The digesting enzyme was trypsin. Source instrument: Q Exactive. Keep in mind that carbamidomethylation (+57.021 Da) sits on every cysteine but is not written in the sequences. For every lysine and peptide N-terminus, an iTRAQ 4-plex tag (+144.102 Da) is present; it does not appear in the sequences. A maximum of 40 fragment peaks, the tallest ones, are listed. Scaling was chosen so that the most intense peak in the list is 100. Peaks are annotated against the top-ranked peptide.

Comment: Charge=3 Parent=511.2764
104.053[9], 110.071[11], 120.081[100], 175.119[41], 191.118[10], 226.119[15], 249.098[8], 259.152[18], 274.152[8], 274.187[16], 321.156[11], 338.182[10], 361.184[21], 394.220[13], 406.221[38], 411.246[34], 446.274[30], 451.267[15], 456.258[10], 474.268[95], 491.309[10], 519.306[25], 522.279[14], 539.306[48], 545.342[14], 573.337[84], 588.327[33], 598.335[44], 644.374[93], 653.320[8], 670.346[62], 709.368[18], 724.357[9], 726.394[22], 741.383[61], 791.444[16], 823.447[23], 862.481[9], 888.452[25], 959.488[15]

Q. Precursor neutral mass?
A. Multiplying (m/z − 1.00728) by 3 gives a neutral mass of 1530.807 Da.

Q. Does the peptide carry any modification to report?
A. No.

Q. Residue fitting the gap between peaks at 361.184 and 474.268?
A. Observed 113.084, residue mass 113.084, matched to leucine or isoleucine (L/I).

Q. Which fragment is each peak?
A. immonium M 104.053, immonium H 110.071, immonium F 120.081, y1+ 175.119, b1+ 274.152, y2+ 274.187, b2+ 361.184, y3-NH3+ 394.220, y3+ 411.246, a3+ 446.274, b3-H2O+ 456.258, b3+ 474.268, y4-NH3+ 522.279, y4+ 539.306, a4+ 545.342, b4+ 573.337, b5+ 644.374, y5-NH3+ 653.320, y5+ 670.346, y6-NH3+ 724.357, y6+ 741.383, b6+ 791.444, b7+ 862.481, y7+ 888.452, y8+ 959.488

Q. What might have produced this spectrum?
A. ESLVAFAMQHVR [confident, 99%]

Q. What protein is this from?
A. DnaJ homolog subfamily C member 10 (Dnajc10, Q9DC23), residues 223 to 234.